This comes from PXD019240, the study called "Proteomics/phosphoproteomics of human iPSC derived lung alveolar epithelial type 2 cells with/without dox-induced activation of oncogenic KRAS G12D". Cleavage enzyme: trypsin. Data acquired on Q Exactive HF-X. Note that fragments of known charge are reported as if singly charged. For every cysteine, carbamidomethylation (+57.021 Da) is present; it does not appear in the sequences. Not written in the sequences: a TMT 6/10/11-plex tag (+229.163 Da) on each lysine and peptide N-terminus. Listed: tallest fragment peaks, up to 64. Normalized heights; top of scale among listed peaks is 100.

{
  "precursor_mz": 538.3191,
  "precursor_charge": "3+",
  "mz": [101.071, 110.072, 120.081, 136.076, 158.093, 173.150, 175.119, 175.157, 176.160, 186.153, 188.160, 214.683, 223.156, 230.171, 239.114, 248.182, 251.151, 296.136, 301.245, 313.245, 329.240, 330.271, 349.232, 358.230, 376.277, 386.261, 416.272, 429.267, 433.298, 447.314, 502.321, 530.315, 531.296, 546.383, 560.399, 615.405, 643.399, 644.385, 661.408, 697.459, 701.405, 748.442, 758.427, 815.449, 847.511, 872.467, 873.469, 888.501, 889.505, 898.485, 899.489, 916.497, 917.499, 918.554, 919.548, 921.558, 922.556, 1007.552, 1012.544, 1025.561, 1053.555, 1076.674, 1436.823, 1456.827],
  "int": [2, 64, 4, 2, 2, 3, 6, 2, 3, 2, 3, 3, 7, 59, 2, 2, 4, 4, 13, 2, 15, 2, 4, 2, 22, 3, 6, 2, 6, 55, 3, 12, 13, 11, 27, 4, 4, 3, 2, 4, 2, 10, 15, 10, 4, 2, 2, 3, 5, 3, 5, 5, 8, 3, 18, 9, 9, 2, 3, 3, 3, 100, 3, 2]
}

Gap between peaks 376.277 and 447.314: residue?
The peaks are 71.037 apart, matching alanine (A) with residue mass 71.037.

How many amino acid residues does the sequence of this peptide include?
The peptide is 11 residues long.

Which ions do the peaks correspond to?
110.072 immonium H
223.156 internal-HI-CO
230.171 intact tag
239.114 internal-TH
251.151 internal-HI
296.136 internal-GTH
301.245 a1
329.240 b1
349.232 y4++
376.277 y1
416.272 b2
447.314 y2
502.321 a3
530.315 b3
560.399 y3
615.405 a4
643.399 b4
697.459 y4
758.427 b5
815.449 b6
888.501 a7
898.485 b7-H2O
916.497 b7
1025.561 a8
1053.555 b8

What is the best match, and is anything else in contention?
VSNIDGTHIAK
How sure: high

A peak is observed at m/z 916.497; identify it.
Ion b7 is the peak at m/z 916.497: the first 7 residues (VSNIDGT), charge 1+.